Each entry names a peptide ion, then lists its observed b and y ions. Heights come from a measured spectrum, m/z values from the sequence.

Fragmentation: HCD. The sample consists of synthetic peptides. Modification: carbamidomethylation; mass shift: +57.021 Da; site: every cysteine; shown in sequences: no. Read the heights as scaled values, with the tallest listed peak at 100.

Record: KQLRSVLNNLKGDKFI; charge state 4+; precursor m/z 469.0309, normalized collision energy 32
132.102 79 y1+
279.170 47 y2+
354.208 13 y6++
356.727 16 b6++
407.265 8 y3+
410.750 5 y7++
413.269 18 b7++
420.915 5 y11+++
470.290 39 b8++
489.619 11 b13+++
501.960 5 y13+++
522.292 3 y4+
524.793 5 y9++
527.312 100 b9++
532.318 47 b14+++
539.654 26 y14+++
579.314 37 y5+
581.335 34 y10++
582.340 79 y15+++
583.854 13 b10++
647.901 5 b11++
707.409 37 y6+
712.446 5 b6+
733.926 39 b13++
797.973 5 b14++
825.531 5 b7+
939.573 5 b8+
1053.616 5 b9+

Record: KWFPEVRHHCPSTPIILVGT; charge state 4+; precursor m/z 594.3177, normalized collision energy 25
120.066 25 y1+
177.087 19 y2+
276.155 6 y3+
389.239 3 y4+
459.893 16 b10+++
462.250 2 b3+
521.254 3 b12+++
540.791 3 b8++
554.937 14 b13+++
587.288 6 b14+++
609.320 4 b9++
624.982 81 b15+++
662.677 100 b16+++
688.345 4 b5+
689.335 15 b10++
700.372 39 b17+++
733.395 5 b18+++
831.902 11 b13++
936.970 72 b15++
993.512 56 b16++
1050.054 19 b17++

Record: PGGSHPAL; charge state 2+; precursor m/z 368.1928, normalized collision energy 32
132.102 13 y1+
155.081 5 b2+
203.139 12 y2+
212.103 6 b3+
218.601 13 b5++
267.127 13 b6++
299.135 12 b4+
300.192 42 y3+
302.646 8 b7++
436.194 100 b5+
437.251 3 y4+
581.304 3 y6+
638.326 28 y7+

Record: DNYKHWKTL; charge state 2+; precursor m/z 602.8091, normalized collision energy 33
132.102 34 y1+
230.077 89 b2+
233.150 100 y2+
361.245 32 y3+
393.140 16 b3+
486.738 76 b7++
488.274 18 y7++
537.262 61 b8++
545.296 42 y8++
547.324 24 y4+
658.294 16 b5+
684.383 42 y5+
812.478 24 y6+
844.374 45 b6+
972.469 21 b7+
975.541 13 y7+

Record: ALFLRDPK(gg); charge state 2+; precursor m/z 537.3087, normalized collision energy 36
185.128 25 b2+
261.156 18 y1+
332.197 9 b3+
358.208 47 y2+
445.248 2 y6++
473.235 4 y3+
601.382 7 b5+
629.337 26 y4+
716.409 56 b6+
742.421 49 y5+
813.462 2 b7+
889.489 100 y6+
1002.573 4 y7+

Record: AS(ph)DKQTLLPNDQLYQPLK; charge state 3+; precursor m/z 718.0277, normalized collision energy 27
147.113 4 y1+
260.197 1 y2+
356.139 1 b6++
357.250 21 y3+
412.681 2 b7++
469.223 2 b8++
485.308 3 y4+
574.771 1 b10++
608.322 100 y10++
648.372 16 y5+
664.864 9 y11++
696.314 2 b12++
711.271 3 b6+
761.456 10 y6+
824.355 10 b7+
889.514 7 y7+
937.439 10 b8+
1004.541 9 y8+
1118.584 7 y9+
1215.637 30 y10+

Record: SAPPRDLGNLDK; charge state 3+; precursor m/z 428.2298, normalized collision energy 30
147.113 20 y1+
159.076 21 b2+
262.140 14 y2+
375.224 3 y3+
465.754 2 y8++
489.267 1 y4+
514.280 59 y9++
546.288 3 y5+
562.807 100 y10++
598.325 2 y11++
659.372 4 y6+
774.399 1 y7+
1027.553 4 y9+

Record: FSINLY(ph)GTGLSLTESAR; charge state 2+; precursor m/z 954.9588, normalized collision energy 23
175.119 11 y1+
235.108 9 b2+
246.156 4 y2+
333.188 24 y3+
348.192 3 b3+
462.235 49 b4+
563.278 34 y5+
575.319 22 b5+
676.362 22 y6+
724.347 9 y13++
763.394 68 y7+
781.367 43 y14++
818.348 31 b6+
837.909 24 y15++
875.370 5 b7+
876.479 13 y8+
881.425 3 y16++
933.500 56 y9+
976.418 4 b8+
1033.439 3 b9+
1034.548 17 y10+
1091.569 100 y11+
1146.523 12 b10+
1334.599 76 y12+
1447.683 27 y13+
1561.726 10 y14+

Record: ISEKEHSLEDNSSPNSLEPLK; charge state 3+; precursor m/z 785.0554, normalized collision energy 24
147.113 6 y1+
201.123 12 b2+
357.250 47 y3+
449.256 47 y8++
462.743 6 b8++
486.292 12 y4+
492.772 12 y9++
527.264 24 b9++
584.778 29 b10++
641.799 24 b11++
685.315 35 b12++
724.362 12 b6+
728.831 53 b13++
800.451 6 y7+
897.504 100 y8+
984.536 29 y9+
998.958 24 b18++
1047.485 18 b19++
1071.568 18 y10+
1120.537 12 y20++
1185.611 12 y11+
1300.638 12 y12+
1456.655 6 b13+